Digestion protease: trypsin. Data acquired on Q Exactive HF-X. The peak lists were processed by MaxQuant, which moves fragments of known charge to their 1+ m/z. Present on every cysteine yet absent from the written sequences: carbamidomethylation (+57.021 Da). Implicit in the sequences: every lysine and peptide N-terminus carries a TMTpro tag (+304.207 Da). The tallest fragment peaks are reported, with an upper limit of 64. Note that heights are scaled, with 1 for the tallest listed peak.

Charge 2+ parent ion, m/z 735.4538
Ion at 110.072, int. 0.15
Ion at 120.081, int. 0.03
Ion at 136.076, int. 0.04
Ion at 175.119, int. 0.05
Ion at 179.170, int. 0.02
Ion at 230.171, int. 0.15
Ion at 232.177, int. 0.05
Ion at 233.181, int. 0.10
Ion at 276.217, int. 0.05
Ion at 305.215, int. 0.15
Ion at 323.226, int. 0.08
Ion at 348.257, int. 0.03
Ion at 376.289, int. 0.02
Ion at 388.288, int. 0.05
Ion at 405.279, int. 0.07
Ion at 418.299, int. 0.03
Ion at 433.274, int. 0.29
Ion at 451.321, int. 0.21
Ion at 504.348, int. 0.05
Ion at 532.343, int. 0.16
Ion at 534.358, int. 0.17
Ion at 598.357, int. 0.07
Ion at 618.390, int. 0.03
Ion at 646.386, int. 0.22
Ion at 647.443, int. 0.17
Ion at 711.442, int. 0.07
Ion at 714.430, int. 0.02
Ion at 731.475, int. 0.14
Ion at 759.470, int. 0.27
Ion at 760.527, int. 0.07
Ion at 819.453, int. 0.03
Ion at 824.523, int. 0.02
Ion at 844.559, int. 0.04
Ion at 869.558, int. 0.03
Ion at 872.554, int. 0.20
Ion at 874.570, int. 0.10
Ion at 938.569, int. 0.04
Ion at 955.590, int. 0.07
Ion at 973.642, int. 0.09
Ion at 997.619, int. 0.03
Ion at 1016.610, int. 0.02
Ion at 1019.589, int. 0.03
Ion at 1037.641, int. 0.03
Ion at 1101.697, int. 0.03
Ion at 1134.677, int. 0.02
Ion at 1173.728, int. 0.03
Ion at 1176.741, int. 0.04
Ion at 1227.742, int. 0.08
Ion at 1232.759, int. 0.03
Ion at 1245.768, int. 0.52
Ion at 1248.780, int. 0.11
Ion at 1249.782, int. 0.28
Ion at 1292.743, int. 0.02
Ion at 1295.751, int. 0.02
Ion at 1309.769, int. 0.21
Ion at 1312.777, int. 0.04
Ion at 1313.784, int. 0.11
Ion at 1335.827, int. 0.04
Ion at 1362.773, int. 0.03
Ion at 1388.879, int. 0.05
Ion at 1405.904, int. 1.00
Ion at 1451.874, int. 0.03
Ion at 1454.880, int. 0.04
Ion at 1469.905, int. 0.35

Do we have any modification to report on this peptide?
Yes, oxidation on M6.

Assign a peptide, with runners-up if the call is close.
QVNILM(+15.99)K
Confidence in the match: 99%

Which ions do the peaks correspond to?
y1 = 451.321, y2 = 598.357, y3 = 711.442, y4 = 824.523, y5 = 938.569, y6 = 1037.641, b1 = 433.274, b2 = 532.343, b3 = 646.386, b4 = 759.470, b5 = 872.554, b6 = 1019.589, y2-CH4SO = 534.358, y3-CH4SO = 647.443, y4-CH4SO = 760.527, y5-CH4SO = 874.570, y6-CH4SO = 973.642, b6-CH4SO = 955.590, a1 = 405.279, a2 = 504.348, a3 = 618.390, a4 = 731.475, a5 = 844.559, prec = 1469.905, whole tag = 305.215

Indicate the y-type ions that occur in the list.
y1, y2, y3, y4, y5 and y6.

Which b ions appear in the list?
b1, b2, b3, b4, b5 and b6.